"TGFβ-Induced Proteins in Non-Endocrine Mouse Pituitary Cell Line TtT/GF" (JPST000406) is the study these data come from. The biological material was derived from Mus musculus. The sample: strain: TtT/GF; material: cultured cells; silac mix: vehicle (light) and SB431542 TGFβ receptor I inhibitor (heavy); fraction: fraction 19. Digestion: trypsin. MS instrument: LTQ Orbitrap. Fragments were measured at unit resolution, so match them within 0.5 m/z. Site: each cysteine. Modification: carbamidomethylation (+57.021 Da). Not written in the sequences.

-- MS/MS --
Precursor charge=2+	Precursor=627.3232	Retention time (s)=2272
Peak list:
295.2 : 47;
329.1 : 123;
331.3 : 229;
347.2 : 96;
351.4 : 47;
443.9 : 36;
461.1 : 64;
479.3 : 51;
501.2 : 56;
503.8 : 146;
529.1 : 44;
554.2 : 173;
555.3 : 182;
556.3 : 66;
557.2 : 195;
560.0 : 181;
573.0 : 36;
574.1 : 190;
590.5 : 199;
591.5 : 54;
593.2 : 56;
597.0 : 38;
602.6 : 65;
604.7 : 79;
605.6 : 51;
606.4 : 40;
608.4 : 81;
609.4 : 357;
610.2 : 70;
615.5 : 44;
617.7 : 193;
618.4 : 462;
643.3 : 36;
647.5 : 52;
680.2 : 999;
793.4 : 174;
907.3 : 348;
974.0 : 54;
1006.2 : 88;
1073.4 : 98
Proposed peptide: CSVNISNQAVR(+6)
P(correct): 99%
Calculated monoisotopic mass: 1252.6289 Da
Intensity explained: 56%
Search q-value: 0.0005
Species: Mus musculus
Annotation:
  329.1 b(3)-H2O
  347.2 b(3)
  443.9 b(4)-NH3
  461.1 b(4)
  479.3 y(4)
  503.8 y(9)^2+
  557.2 b(5)-NH3
  574.1 b(5)
  593.2 y(5)
  618.4 precursor-H2O^2+
  643.3 b(6)-H2O
  680.2 y(6)
  793.4 y(7)
  907.3 y(8)
  1006.2 y(9)
  1073.4 b(10)